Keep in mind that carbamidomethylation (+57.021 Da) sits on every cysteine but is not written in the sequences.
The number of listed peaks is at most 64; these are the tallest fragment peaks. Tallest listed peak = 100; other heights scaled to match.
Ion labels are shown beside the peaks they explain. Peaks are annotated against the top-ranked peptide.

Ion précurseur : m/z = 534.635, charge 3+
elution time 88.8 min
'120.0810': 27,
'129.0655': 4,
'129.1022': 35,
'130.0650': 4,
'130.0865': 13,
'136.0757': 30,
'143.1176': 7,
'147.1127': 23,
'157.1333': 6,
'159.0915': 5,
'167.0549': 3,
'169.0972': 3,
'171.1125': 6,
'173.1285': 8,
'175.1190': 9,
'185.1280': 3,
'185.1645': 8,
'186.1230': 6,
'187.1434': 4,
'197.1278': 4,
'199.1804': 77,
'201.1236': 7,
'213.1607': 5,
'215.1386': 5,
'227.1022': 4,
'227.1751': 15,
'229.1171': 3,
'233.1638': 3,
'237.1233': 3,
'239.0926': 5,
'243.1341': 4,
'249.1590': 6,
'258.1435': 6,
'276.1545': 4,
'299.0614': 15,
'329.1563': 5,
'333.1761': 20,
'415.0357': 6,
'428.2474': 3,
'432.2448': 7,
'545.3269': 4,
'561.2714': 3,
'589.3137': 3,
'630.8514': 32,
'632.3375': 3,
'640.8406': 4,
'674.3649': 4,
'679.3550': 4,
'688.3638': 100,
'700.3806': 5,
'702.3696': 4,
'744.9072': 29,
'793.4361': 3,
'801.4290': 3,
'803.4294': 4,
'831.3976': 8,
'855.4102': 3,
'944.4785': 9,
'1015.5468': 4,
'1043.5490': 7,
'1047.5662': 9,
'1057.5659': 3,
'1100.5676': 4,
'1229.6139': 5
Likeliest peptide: no confident match
Neutral mass: 1600.883 Da

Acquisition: Proteins were proteolysed with trypsin.